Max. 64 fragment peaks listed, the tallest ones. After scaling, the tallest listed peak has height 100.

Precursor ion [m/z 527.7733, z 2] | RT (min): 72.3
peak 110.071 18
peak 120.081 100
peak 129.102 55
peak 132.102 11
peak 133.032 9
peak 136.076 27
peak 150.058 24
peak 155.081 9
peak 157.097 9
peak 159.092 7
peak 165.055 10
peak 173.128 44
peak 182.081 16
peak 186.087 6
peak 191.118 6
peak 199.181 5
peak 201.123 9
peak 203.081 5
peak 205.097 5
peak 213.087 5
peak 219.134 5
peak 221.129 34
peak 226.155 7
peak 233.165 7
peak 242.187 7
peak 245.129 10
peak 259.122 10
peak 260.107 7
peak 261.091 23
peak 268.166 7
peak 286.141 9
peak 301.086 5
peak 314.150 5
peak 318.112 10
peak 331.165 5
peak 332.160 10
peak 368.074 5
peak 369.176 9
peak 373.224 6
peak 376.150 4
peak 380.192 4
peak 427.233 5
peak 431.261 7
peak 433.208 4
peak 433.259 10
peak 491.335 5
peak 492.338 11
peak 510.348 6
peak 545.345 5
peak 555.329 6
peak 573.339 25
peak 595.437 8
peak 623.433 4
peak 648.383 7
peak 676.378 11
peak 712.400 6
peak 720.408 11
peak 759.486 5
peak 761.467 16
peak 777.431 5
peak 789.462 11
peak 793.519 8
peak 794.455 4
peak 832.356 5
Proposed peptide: KPFSIFGQM (confidence 99%)
Species: Homo sapiens
Interpreted peaks: y(1) = 150.058, b(2) = 226.155, b(3) = 373.224, b(5) = 573.339, b(6) = 720.408, b(7) = 777.431, y(2)-H2O = 260.107, y(2)-NH3 = 261.091, y(3)-NH3 = 318.112, b(5)-H2O = 555.329, a(5) = 545.345, PFS-H2O internal = 314.150, PFS internal = 332.160, F immonium = 120.081

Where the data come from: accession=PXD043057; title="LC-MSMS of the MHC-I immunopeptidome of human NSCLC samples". The biological source of the sample is Homo sapiens. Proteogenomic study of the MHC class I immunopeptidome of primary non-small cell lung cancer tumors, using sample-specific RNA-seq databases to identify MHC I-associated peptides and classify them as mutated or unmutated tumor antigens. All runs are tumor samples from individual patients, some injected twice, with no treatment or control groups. The sample: material: lung tumor tissue; clinical group: non-small cell lung carcinoma; extract: MHC class I immunoprecipitation (W6/32), eluted peptides. No digest: the peptides were measured without adding a protease. MS/MS acquired on orbitrap.